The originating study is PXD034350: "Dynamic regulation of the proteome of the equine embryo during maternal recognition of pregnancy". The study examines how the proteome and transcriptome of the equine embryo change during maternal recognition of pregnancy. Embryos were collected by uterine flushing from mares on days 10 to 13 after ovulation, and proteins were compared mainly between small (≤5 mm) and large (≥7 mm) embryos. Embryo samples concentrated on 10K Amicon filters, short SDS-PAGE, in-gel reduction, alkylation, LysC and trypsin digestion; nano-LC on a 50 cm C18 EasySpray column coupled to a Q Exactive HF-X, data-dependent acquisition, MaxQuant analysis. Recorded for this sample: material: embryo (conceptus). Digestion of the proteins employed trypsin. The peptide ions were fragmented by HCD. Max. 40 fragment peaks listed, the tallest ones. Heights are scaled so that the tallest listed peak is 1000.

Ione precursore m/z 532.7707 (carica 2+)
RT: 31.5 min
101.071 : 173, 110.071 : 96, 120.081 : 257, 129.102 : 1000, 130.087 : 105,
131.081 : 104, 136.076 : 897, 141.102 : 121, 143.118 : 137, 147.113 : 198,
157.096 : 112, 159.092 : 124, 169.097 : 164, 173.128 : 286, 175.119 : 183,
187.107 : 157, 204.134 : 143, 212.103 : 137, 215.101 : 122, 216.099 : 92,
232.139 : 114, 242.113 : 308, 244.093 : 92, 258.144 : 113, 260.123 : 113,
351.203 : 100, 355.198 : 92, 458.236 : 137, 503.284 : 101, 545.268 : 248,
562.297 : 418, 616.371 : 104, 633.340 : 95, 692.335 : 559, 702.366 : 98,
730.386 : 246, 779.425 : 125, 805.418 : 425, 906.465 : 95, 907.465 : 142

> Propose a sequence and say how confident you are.
[Carbamidomethyl]-TTIFSPEGR
Certainty: fairly high, 85%
Close rivals: n/a

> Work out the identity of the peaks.
y(1) (175.119), y(2) (232.139), y(4) (458.236), y(5) (545.268), y(6) (692.335), y(7) (805.418), y(8) (906.465), b(2) (260.123), b(2)-H2O (242.113), b(3)-H2O (355.198), a(1) (131.081), immonium F (120.081)

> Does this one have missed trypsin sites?
It has none.

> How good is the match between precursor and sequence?
Since the calculated m/z is 532.7722, the error works out to -2.8 ppm.